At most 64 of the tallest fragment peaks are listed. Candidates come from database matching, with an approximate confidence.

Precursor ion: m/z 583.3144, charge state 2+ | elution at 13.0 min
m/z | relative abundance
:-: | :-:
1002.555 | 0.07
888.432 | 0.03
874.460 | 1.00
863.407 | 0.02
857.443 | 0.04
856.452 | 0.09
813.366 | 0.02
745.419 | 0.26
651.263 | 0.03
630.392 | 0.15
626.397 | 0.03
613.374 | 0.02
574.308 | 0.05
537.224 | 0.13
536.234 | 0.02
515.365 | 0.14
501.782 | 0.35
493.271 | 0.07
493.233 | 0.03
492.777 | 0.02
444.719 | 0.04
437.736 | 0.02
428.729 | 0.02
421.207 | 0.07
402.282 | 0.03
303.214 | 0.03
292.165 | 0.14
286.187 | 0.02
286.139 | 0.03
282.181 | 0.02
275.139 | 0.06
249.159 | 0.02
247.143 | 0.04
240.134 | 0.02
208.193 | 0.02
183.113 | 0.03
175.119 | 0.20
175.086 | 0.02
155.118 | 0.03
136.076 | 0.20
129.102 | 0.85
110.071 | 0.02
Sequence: YKEDDLVKR
Match confidence: secure, 99%
Mods: none; Precursor mass error: +0.3 ppm; Intensity explained: 68%; Backbone bonds with an ion: 8 of 8; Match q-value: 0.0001; Protein match: Mechanosensitive cation channel TMEM63B (TMEM63B, Q5T3F8); Protein's organism: Homo sapiens; Observed mass: 1164.614 Da
Explained peaks:
* 874.460 = y7
* 501.782 = y8^2
* 745.419 = y6
* 175.119 = y1
* 136.076 = Y immonium
* 630.392 = y5
* 515.365 = y4
* 292.165 = b2
* 856.452 = y7-H2O
* 493.271 = y8-NH3^2
* 1002.555 = y8
* 421.207 = b3
* 275.139 = b2-NH3
* 574.308 = precursor-H2O^2
* 303.214 = y2
* 402.282 = y3
* 651.263 = b5
* 536.234 = b4
* 428.729 = y7-H2O^2
* 286.187 = y2-NH3
* 437.736 = y7^2
* 492.777 = y8-H2O^2
* 863.407 = b7

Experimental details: The sample derives from Homo sapiens. The protease used was trypsin. MS instrument: Q Exactive | fragmentation: HCD.